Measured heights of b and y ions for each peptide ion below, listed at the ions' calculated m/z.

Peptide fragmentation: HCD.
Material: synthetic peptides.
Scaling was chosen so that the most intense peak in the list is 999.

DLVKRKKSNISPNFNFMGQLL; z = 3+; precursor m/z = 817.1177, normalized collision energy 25
* 132.102 | 86 y1
* 229.118 | 32 b2
* 245.186 | 430 y2
* 328.187 | 11 b3
* 373.245 | 32 y3
* 430.266 | 32 y4
* 561.307 | 21 y5
* 591.870 | 107 b10^2
* 635.385 | 172 b11^2
* 740.933 | 64 b13^2
* 814.468 | 150 b14^2
* 871.489 | 365 b15^2
* 945.023 | 483 b16^2
* 1010.543 | 419 b17^2
* 1039.054 | 236 b18^2
* 1103.083 | 999 b19^2
* 1159.625 | 86 b20^2

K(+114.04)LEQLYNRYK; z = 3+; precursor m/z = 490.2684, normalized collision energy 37
* 147.113 | 160 y1
* 310.176 | 80 y2
* 356.229 | 70 b2
* 372.195 | 70 y5^2
* 428.737 | 40 y6^2
* 466.277 | 120 y3
* 485.272 | 110 b3
* 492.767 | 50 y7^2
* 557.288 | 140 y8^2
* 580.320 | 699 y4
* 613.330 | 130 b4
* 613.830 | 240 y9^2
* 743.383 | 999 y5
* 856.468 | 480 y6
* 984.526 | 220 y7
* 1113.569 | 210 y8
* 1226.653 | 80 y9

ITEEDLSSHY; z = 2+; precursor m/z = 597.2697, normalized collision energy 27
* 182.081 | 40 y1
* 215.139 | 430 b2
* 319.140 | 220 y2
* 344.182 | 30 b3
* 406.172 | 140 y3
* 473.224 | 30 b4
* 490.204 | 20 y8^2
* 493.204 | 340 y4
* 540.728 | 110 y9^2
* 588.251 | 140 b5
* 606.288 | 180 y5
* 721.315 | 330 y6
* 850.358 | 480 y7
* 979.400 | 999 y8
* 1080.448 | 749 y9

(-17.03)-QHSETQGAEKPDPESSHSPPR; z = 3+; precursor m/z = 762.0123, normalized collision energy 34
* 175.119 | 120 y1
* 249.098 | 689 b2
* 297.161 | 50 y5^2
* 336.130 | 320 b3
* 369.224 | 300 y3
* 384.193 | 40 y7^2
* 456.257 | 180 y4
* 465.173 | 240 b4
* 497.241 | 679 y9^2
* 554.755 | 60 y10^2
* 566.221 | 160 b5
* 593.315 | 110 y5
* 603.281 | 210 y11^2
* 646.281 | 90 b12^2
* 667.328 | 170 y12^2
* 680.347 | 90 y6
* 694.279 | 110 b6
* 751.301 | 150 b7
* 767.379 | 220 y7
* 795.879 | 200 y15^2
* 822.338 | 90 b8
* 859.908 | 40 y16^2
* 896.422 | 60 y8
* 910.432 | 170 y17^2
* 951.380 | 110 b9
* 974.953 | 70 y18^2
* 993.475 | 999 y9
* 1018.469 | 120 y19^2
* 1108.502 | 70 y10
* 1205.555 | 629 y11
* 1291.555 | 110 b12

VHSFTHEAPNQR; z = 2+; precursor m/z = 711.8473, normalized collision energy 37
* 175.119 | 180 y1
* 237.135 | 839 b2
* 324.167 | 240 b3
* 426.210 | 250 y7^2
* 514.273 | 410 y4
* 585.310 | 869 y5
* 593.784 | 230 y10^2
* 714.353 | 430 y6
* 851.412 | 599 y7
* 952.460 | 440 y8
* 1099.528 | 350 y9
* 1186.560 | 999 y10

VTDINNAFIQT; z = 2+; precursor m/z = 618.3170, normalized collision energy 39
* 120.066 | 999 y1
* 201.123 | 843 b2
* 248.124 | 466 y2
* 316.150 | 599 b3
* 429.234 | 133 b4
* 543.277 | 289 b5
* 657.320 | 355 b6
* 728.357 | 355 b7
* 875.426 | 89 b8

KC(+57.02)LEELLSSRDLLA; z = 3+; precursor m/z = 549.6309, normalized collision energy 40
* 203.139 | 220 y2
* 289.133 | 210 b2
* 330.655 | 20 b5^2
* 387.197 | 10 b6^2
* 402.217 | 150 b3
* 587.351 | 50 y5
* 608.821 | 20 b10^2
* 660.302 | 509 b5
* 666.335 | 749 b11^2
* 674.383 | 230 y6
* 722.877 | 90 b12^2
* 761.415 | 999 y7
* 773.386 | 370 b6
* 874.499 | 230 y8
* 886.470 | 50 b7
* 987.583 | 20 y9

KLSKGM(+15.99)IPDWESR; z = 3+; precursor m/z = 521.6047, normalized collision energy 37
* 175.119 | 90 y1
* 242.186 | 20 b2
* 262.151 | 330 y2
* 329.218 | 30 b3
* 331.189 | 30 b6^2
* 391.194 | 110 y3
* 395.180 | 210 y6^2
* 457.313 | 30 b4
* 514.335 | 10 b5
* 577.273 | 699 y4
* 617.798 | 40 y10^2
* 661.370 | 40 b6
* 692.300 | 390 y5
* 717.856 | 20 y12^2
* 774.454 | 30 b7
* 789.353 | 999 y6
* 902.437 | 60 y7
* 1106.494 | 50 y9

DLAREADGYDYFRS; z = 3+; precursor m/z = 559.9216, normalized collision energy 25
* 229.118 | 220 b2
* 262.151 | 80 y2
* 286.645 | 80 y4^2
* 293.153 | 20 b5^2
* 300.155 | 20 b3
* 344.158 | 80 y5^2
* 409.219 | 430 y3
* 414.696 | 50 b8^2
* 425.690 | 80 y6^2
* 456.257 | 20 b4
* 496.228 | 50 b9^2
* 572.283 | 569 y4
* 585.299 | 60 b5
* 656.336 | 110 b6
* 687.310 | 999 y5
* 689.805 | 30 y11^2
* 725.323 | 709 y12^2
* 771.363 | 180 b7
* 786.857 | 40 b13^2
* 828.385 | 569 b8
* 850.373 | 60 y6
* 907.394 | 80 y7
* 991.448 | 100 b9
* 1106.475 | 130 b10

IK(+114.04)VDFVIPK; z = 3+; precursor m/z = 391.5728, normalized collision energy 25
* 147.113 | 110 y1
* 178.618 | 10 b2^2
* 179.128 | 30 y3^2
* 228.663 | 30 y4^2
* 244.166 | 999 y2
* 285.666 | 40 b4^2
* 302.197 | 30 y5^2
* 356.229 | 90 b2
* 357.250 | 490 y3
* 455.298 | 30 b3
* 456.318 | 190 y4
* 530.313 | 40 y8^2
* 570.325 | 210 b4
* 603.386 | 110 y5
* 717.393 | 440 b5
* 718.413 | 260 y6
* 816.461 | 140 b6
* 817.482 | 110 y7

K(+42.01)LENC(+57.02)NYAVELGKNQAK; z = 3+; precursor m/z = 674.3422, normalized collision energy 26
* 147.113 | 30 y1
* 284.197 | 250 b2
* 379.730 | 40 y7^2
* 401.182 | 20 b6^2
* 413.239 | 100 b3
* 444.251 | 40 y8^2
* 460.251 | 40 y4
* 482.713 | 100 b7^2
* 493.785 | 40 y9^2
* 518.232 | 70 b8^2
* 527.282 | 20 b4
* 529.304 | 40 y10^2
* 567.766 | 30 b9^2
* 588.346 | 20 y5
* 610.835 | 10 y11^2
* 645.368 | 170 y6
* 667.857 | 40 y12^2
* 747.872 | 130 y13^2
* 758.452 | 90 y7
* 801.356 | 60 b6
* 804.894 | 270 y14^2
* 869.415 | 999 y15^2
* 887.495 | 160 y8
* 925.957 | 210 y16^2
* 964.419 | 40 b7
* 986.563 | 110 y9
* 1035.456 | 60 b8
* 1057.600 | 80 y10
* 1134.525 | 10 b9
* 1263.567 | 10 b10

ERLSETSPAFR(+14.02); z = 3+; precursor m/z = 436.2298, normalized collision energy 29
* 189.135 | 140 y1
* 252.650 | 519 y4^2
* 286.151 | 20 b2
* 296.166 | 40 y5^2
* 336.203 | 130 y2
* 399.235 | 40 b3
* 407.240 | 330 y3
* 486.267 | 90 b4
* 504.293 | 999 y4
* 591.325 | 150 y5
* 615.310 | 280 b5
* 692.373 | 40 y6
* 716.357 | 170 b6
* 803.389 | 140 b7

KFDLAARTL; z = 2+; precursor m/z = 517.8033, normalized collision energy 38
* 132.102 | 80 y1
* 233.150 | 40 y2
* 276.171 | 80 b2
* 389.251 | 50 y3
* 391.198 | 70 b3
* 460.288 | 130 y4
* 504.282 | 20 b4
* 531.325 | 440 y5
* 644.409 | 799 y6
* 646.356 | 130 b6
* 759.436 | 999 y7
* 906.504 | 899 y8